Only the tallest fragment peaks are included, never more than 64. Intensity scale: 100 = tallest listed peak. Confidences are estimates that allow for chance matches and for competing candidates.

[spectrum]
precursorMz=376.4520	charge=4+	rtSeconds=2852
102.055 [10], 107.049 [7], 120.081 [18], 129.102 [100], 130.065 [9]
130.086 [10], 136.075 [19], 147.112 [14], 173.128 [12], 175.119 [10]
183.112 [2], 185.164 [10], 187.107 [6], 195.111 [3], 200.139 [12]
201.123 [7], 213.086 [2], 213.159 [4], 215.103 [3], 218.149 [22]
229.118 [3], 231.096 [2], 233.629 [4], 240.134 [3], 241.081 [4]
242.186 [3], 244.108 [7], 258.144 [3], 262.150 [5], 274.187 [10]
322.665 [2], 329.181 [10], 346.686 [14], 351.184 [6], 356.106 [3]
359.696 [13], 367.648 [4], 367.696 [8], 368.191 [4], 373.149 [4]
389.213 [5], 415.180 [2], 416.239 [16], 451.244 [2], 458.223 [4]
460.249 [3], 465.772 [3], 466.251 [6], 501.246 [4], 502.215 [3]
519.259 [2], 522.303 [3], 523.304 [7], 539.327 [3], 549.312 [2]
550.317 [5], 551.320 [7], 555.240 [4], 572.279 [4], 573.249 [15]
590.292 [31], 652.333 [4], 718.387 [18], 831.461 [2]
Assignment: AKEEDVIKGWEAK, confident, 99%
Mods: none | Error: +0.8 ppm | Share of listed intensity explained: 58% | Precursor neutral mass: 1501.779 Da | Stretches of unproven order: A1-K2, G9-E11
Peak assignments: 129.102 y1-H2O, 590.292 y5, 218.149 y2, 718.387 y6, 416.239 y7++, 573.249 b5, 147.112 y1, 359.696 y6++, 200.139 b2, 130.086 y1-NH3, 102.055 imm(E), 329.181 b3, 201.123 y2-NH3, 351.184 y6-NH3++, 501.246 internal KGWE, 373.149 internal GWE, 652.333 y11++, 458.223 b4, 572.279 y5-H2O, 555.240 b5-H2O, 502.215 internal KEED, 240.134 y6+++, 465.772 y8++, 183.112 b2-NH3

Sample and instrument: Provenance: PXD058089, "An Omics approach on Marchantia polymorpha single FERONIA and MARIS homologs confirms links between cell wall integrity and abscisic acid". The biological source of the sample is Marchantia polymorpha. Sample conditions: run type: fraction series; material: thallus with rhizoids; pooled conditions: Tak-1, Tak-2, Mpfer-1, Mpmri-1; extract: strong cation exchange fractionation; fraction: SCX fraction 8. Proteolysis was carried out with trypsin. Which instrument and fragmentation? Q Exactive Plus and HCD.